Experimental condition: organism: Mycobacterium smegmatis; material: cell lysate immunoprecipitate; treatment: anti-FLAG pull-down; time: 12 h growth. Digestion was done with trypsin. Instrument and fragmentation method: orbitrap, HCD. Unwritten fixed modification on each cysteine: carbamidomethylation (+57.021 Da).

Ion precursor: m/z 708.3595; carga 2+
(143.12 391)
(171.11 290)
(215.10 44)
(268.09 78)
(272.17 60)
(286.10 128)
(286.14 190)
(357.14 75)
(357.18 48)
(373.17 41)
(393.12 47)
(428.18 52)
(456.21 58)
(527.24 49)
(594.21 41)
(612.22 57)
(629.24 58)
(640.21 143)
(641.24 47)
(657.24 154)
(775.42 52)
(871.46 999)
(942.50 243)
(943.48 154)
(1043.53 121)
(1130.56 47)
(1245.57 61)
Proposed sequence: AVDSTAPTSSVQPR
Reliability: 90%
PTMs: none
Molecular formula: C58H98N18O23
Precursor mass error: -0.5 ppm
Matched intensity: 65%
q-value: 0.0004
Precursor neutral mass: 1414.704 Da
Order taken from the database: A1-V2, P7-Q12, P13-R14
Peak assignments:
(143.12 391) <a(2)>
(171.11 290) <b(2)>
(215.10 44) <internal VD>
(268.09 78) <none>
(272.17 60) <y(2)>
(286.10 128) <none>
(286.14 190) <b(3)>
(357.14 75) <none>
(357.18 48) <internal STAP>
(373.17 41) <b(4)>
(393.12 47) <none>
(428.18 52) <none>
(456.21 58) <b(5)-H2O>
(527.24 49) <b(6)-H2O>
(594.21 41) <none>
(612.22 57) <none>
(629.24 58) <none>
(640.21 143) <none>
(641.24 47) <none>
(657.24 154) <none>
(775.42 52) <none>
(871.46 999) <y(8)>
(942.50 243) <y(9)>
(943.48 154) <none>
(1043.53 121) <none>
(1130.56 47) <none>
(1245.57 61) <none>